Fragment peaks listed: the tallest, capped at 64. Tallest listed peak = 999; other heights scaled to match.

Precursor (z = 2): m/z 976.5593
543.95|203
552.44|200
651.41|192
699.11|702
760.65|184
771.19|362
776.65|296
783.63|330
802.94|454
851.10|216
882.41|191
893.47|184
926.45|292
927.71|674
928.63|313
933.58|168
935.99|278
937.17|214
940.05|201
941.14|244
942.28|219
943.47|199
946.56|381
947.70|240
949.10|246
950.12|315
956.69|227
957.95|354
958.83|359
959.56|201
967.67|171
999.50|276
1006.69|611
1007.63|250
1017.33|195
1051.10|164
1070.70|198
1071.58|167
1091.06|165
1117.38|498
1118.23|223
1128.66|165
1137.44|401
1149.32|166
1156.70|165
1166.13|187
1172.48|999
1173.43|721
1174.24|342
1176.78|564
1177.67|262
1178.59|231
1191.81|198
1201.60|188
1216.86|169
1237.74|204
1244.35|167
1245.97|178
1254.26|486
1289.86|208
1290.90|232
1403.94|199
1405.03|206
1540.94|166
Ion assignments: y4 = 552.44; y5 = 651.41; y15^2 = 771.19; b7 = 776.65; b9 = 946.56; b9 13C = 947.70; precursor-H2O^2 = 967.67; y10 = 1006.69; y10 13C = 1007.63; y12 = 1176.78; y12 13C = 1177.67; y13 = 1289.86; y14 = 1403.94; y14 13C = 1405.03; y15 = 1540.94
Leading candidate: VALQHNLGLGGAAVVTLYR [0.90]
Molecular formula: C88H146N26O24; Intensity explained: 23%

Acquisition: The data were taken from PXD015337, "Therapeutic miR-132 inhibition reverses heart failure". organism=Rattus norvegicus. Neonatal rat cardiomyocytes were transfected with pre-miR-132 or a negative control miRNA to study how miR-132 overexpression changes the membrane proteome. The proteomic data support a larger study of antimiR-132 as a heart failure therapy. Cleavage enzyme: trypsin. These spectra were measured on Orbitrap Fusion Lumos. Fragments were measured at unit resolution, so match them within 0.5 m/z.